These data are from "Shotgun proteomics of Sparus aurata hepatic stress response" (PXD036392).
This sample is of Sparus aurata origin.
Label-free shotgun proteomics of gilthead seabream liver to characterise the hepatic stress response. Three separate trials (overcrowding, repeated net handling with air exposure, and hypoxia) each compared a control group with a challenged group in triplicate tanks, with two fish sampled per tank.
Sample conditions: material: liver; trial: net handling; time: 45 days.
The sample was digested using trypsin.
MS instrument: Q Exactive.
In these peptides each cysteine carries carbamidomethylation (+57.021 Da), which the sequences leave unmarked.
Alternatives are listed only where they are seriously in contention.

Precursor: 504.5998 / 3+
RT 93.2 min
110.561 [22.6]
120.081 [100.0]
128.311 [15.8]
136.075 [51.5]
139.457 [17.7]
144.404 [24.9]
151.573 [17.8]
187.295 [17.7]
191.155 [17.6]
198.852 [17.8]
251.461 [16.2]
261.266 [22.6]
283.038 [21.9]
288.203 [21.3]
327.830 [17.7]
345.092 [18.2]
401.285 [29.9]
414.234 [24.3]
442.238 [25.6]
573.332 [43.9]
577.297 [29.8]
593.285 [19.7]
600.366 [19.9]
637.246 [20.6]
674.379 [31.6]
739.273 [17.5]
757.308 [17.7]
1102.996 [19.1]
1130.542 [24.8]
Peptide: KGDLYFNTGDLLR
Certainty: 0.99
Elemental formula: C68H106N18O21
Calculated monoisotopic mass: 1510.7780 Da
Precursor error: -0.3 ppm
Matched intensity: 45%
Stretches of unproven order: K1-L4, F6-N7, G9-D10, L12-R13
Ions assigned:
- y(2) +LR, 288.20
- y(3) +L, 401.29
- y(5) +GD, 573.33
- y(6) +T, 674.38
- b(4), 414.23
- b(5) +Y, 577.30
- immonium F, 120.08
- immonium Y, 136.08